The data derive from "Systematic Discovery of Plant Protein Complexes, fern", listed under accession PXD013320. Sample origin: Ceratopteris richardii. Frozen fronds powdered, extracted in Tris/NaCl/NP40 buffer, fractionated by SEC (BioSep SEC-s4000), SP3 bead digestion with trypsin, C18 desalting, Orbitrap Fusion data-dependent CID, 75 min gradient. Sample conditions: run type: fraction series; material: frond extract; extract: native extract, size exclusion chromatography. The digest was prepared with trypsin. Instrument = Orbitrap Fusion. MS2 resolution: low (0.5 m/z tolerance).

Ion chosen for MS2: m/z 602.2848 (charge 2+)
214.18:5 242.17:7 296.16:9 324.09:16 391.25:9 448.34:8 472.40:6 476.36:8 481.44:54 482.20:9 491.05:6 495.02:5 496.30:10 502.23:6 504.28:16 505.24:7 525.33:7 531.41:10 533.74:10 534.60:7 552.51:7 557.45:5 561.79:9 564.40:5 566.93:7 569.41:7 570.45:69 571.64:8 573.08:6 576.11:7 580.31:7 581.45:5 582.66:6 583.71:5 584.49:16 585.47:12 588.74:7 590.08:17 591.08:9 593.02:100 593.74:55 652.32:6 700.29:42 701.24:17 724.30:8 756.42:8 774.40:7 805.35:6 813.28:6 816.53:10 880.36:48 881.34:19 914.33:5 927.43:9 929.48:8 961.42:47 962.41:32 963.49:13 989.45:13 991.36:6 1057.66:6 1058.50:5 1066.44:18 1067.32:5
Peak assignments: 391.25 y3, 448.34 y4, 724.30 y6, 880.36 y8, 1066.44 y9, 533.74 y9^2, 324.09 b2, 756.42 b6, 813.28 b7, 805.35 y7-18, 296.16 a2, 593.02 p-18^2, 881.34 y8 isotope, 1067.32 y9 isotope
Peptide candidates:
* HWGVM(+15.99)EGPFK	high, 99%
PTMs: oxidation on M5
Calculated monoisotopic mass: 1202.5543 Da
Precursor mass error: +0.6 ppm
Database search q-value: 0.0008
Measured neutral mass: 1202.555 Da
Stretches of unproven order: G3-V4, M5-E6, P8-K10